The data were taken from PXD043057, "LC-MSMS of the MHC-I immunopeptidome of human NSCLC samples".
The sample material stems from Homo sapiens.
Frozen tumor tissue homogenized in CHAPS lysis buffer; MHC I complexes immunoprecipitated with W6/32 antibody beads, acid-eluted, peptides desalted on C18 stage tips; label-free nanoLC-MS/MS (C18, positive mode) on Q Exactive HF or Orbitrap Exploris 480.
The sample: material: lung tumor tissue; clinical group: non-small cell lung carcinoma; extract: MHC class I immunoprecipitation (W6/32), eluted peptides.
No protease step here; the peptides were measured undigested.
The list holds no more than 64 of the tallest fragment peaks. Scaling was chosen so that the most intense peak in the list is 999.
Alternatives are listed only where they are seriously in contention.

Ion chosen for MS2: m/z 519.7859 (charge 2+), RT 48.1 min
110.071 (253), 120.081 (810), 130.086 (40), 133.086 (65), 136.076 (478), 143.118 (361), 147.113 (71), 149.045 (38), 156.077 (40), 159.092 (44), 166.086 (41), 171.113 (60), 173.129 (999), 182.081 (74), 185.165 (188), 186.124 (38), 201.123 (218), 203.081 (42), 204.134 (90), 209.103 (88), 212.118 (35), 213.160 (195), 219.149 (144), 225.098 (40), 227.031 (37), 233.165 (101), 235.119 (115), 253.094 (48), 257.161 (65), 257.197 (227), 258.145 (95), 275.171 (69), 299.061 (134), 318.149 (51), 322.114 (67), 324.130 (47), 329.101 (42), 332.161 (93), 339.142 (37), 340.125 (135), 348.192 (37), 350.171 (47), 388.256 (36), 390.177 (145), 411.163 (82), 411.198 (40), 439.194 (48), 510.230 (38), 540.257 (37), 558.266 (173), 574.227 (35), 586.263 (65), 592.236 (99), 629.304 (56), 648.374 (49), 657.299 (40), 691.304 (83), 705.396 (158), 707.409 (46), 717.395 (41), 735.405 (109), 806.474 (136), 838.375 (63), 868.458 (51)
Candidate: GIYSVMIQK, almost certain, 99%
Elemental formula: C47H79N11O13S
Error: -0.7 ppm
Intensity explained: 20%
Taxon: Homo sapiens
Measured neutral mass: 1037.557 Da
Order taken from the database: G1-I2, S4-M6
Fragment matches: 130.086 [y1-NH3], 136.076 [immonium Y], 143.118 [a2], 147.113 [y1], 171.113 [b2], 257.161 [y2-H2O], 258.145 [y2-NH3], 275.171 [y2], 388.256 [y3], 705.396 [y6], 868.458 [y7]